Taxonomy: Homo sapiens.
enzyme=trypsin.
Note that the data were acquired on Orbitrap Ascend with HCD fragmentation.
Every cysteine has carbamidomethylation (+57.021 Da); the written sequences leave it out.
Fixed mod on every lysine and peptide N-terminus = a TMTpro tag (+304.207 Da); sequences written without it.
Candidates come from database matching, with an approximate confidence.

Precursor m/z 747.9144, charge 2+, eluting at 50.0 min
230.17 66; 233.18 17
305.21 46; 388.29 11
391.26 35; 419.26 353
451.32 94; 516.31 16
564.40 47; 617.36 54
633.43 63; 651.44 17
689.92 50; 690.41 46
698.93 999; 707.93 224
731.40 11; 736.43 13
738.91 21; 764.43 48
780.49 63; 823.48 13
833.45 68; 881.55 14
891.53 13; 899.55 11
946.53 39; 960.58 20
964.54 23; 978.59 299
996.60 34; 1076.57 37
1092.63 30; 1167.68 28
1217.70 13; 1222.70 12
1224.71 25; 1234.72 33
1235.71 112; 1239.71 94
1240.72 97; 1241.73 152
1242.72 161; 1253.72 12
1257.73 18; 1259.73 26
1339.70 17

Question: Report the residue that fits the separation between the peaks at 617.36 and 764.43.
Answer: The residue mass of phenylalanine (F) is 147.07, which matches the gap of 147.07.

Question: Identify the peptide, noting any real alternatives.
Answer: NPTFS[Phospho]LK
P(correct): 0.99
Alternative assignments: n/a

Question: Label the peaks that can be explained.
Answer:
ion	m/z
intact tag	305.21
a1	391.26
b1	419.26
y1	451.32
b2	516.31
y2	564.40
b3	617.36
y3-H3PO4	633.43
prec-H3PO4^2	698.93
y3	731.40
a4	736.43
prec-H2O^2	738.91
b4	764.43
y4-H3PO4	780.49
b5-H3PO4	833.45
y5-H3PO4	881.55
b6-H3PO4	946.53
y6-H3PO4	978.59
y6	1076.57